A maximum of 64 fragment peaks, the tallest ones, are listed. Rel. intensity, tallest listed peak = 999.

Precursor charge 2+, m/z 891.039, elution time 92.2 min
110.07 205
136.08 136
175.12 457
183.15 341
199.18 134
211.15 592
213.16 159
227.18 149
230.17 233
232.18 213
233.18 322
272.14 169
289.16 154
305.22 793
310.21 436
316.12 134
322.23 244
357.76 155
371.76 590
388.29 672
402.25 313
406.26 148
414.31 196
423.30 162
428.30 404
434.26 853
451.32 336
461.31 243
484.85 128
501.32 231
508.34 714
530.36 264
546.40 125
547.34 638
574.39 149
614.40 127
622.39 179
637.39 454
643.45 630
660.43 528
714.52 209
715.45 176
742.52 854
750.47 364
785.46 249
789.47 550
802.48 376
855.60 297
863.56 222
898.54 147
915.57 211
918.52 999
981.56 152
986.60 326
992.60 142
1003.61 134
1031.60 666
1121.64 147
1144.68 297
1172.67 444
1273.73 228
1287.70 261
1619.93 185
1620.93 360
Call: [+304.2071]-ELLEELLEGK[+304.2071] [99%]
Calculated monoisotopic mass: 1780.0479 Da
Explained intensity: 39%
Bond coverage: 9 of 9
Order taken from the database: none
Assignments:
305.22 → intact tag
406.26 → a1+
434.26 → b1+
451.32 → y1+
508.34 → y2+
547.34 → b2+
637.39 → y3+
660.43 → b3+
750.47 → y4+
789.47 → b4+
863.56 → y5+
918.52 → b5+
992.60 → y6+
1003.61 → a6+
1031.60 → b6+
1121.64 → y7+
1144.68 → b7+
1273.73 → b8+

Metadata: This one is from Mus musculus. Sample details: run type: fraction series; material: liver; fraction: 48. Proteolytic enzyme: trypsin. Acquisition details: instrument Orbitrap Exploris 480, fragmentation HCD.